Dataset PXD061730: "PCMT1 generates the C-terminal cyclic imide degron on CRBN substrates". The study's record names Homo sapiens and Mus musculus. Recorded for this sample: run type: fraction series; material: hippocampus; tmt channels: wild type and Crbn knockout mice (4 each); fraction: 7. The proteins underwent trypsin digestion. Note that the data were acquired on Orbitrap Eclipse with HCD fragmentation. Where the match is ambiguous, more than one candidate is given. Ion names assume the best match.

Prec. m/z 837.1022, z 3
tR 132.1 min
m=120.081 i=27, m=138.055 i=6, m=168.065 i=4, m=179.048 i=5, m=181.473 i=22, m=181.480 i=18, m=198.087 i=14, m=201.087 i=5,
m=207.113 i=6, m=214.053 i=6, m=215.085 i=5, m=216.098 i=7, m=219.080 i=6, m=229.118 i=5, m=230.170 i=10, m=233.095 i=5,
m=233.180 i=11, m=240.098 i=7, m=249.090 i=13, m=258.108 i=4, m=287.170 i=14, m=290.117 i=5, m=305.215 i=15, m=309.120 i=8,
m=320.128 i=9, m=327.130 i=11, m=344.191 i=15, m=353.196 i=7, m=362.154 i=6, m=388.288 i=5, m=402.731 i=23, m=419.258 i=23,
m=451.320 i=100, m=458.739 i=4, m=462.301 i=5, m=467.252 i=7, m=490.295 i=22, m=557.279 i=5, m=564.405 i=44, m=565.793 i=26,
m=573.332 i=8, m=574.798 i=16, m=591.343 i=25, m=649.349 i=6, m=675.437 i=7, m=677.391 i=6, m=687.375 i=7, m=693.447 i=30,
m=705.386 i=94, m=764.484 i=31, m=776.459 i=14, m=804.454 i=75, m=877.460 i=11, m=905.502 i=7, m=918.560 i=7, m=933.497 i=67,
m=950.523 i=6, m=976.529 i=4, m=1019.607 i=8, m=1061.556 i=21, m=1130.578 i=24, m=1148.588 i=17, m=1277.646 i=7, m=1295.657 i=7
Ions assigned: y1 451.320 | y2 564.405 | y3 693.447 | y4 764.484 | b1 419.258 | b2 490.295 | b3 591.343 | b4 705.386 | b5 804.454 | b6 933.497 | b7 1061.556 | b8 1148.588 | b9 1295.657 | y3-18 675.437 | y6-64 918.560 | y7-64 1019.607 | b3-18 573.332 | b4-18 687.375 | b8-18 1130.578 | b9-18 1277.646 | a2 462.301 | a4 677.391 | a5 776.459 | a6 905.502 | internal TN-18 198.087 | internal AE 201.087 | internal MT-18 215.085 | internal TN 216.098 | internal M[+15.9949]A 219.080 | internal VE 229.118 | internal MT 233.095 | internal EQ-18 240.098 | internal TM[+15.9949] 249.090 | internal EQ 258.108 | internal M[+15.9949]AA 290.117 | internal TM[+15.9949]A 320.128 | Imm-F 120.081 | whole tag 305.215
Assignment: [+304.2071]-NATNVEQSFMTM[+15.9949]AAEIK[+304.2071]
Probability correct: 70%
Alternative assignments: [+304.2071]-NATNVEQSFM[+15.9949]TMAAEIK[+304.2071] (confidence 25%)
These differ only in where the modification sits.